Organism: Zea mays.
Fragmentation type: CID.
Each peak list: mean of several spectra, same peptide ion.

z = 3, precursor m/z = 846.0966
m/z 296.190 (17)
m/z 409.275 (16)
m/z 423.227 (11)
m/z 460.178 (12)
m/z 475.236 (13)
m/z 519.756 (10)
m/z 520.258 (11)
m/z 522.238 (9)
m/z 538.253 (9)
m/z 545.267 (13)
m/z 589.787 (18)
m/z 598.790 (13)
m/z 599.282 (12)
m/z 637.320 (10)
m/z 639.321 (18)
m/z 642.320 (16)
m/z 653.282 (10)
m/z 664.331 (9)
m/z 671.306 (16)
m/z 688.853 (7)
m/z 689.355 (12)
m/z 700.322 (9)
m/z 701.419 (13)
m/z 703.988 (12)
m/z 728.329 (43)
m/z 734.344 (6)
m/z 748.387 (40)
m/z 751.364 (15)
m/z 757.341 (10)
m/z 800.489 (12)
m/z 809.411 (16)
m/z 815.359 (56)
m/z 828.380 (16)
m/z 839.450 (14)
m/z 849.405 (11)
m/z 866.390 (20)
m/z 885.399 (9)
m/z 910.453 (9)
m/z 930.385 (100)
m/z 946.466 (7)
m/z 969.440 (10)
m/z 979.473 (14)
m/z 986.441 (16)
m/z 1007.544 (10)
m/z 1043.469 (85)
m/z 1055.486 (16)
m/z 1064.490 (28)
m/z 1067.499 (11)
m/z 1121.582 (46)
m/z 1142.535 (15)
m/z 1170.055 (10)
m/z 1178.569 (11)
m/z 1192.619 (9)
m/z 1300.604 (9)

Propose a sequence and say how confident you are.
VVPIPAFDPATGAGTVLDSGTM[+15.9949]FTR
Estimated confidence: 0.99

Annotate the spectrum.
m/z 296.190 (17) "b3"
m/z 409.275 (16) "b4"
m/z 423.227 (11) "y3"
m/z 460.178 (12) "?"
m/z 475.236 (13) "?"
m/z 519.756 (10) "?"
m/z 520.258 (11) "?"
m/z 522.238 (9) "y9²⁺"
m/z 538.253 (9) "?"
m/z 545.267 (13) "?"
m/z 589.787 (18) "?"
m/z 598.790 (13) "?"
m/z 599.282 (12) "internal-PAFDPA"
m/z 637.320 (10) "?"
m/z 639.321 (18) "?"
m/z 642.320 (16) "?"
m/z 653.282 (10) "?"
m/z 664.331 (9) "y6-CH4SO"
m/z 671.306 (16) "y5"
m/z 688.853 (7) "?"
m/z 689.355 (12) "?"
m/z 700.322 (9) "?"
m/z 701.419 (13) "?"
m/z 703.988 (12) "?"
m/z 728.329 (43) "y6"
m/z 734.344 (6) "?"
m/z 748.387 (40) "?"
m/z 751.364 (15) "y7-CH4SO"
m/z 757.341 (10) "?"
m/z 800.489 (12) "?"
m/z 809.411 (16) "?"
m/z 815.359 (56) "y7"
m/z 828.380 (16) "?"
m/z 839.450 (14) "b8"
m/z 849.405 (11) "y17²⁺"
m/z 866.390 (20) "y8-CH4SO"
m/z 885.399 (9) "?"
m/z 910.453 (9) "?"
m/z 930.385 (100) "y8"
m/z 946.466 (7) "?"
m/z 969.440 (10) "?"
m/z 979.473 (14) "y9-CH4SO"
m/z 986.441 (16) "?"
m/z 1007.544 (10) "b10"
m/z 1043.469 (85) "y9"
m/z 1055.486 (16) "y21-H2O²⁺"
m/z 1064.490 (28) "y21²⁺"
m/z 1067.499 (11) "?"
m/z 1121.582 (46) "?"
m/z 1142.535 (15) "y10"
m/z 1170.055 (10) "?"
m/z 1178.569 (11) "?"
m/z 1192.619 (9) "?"
m/z 1300.604 (9) "y12"

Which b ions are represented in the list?
b3, b4, b8 and b10.

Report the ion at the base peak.
Ion y8 is the peak at m/z 930.385: the last 8 residues (DSGTMFTR), charge 1+.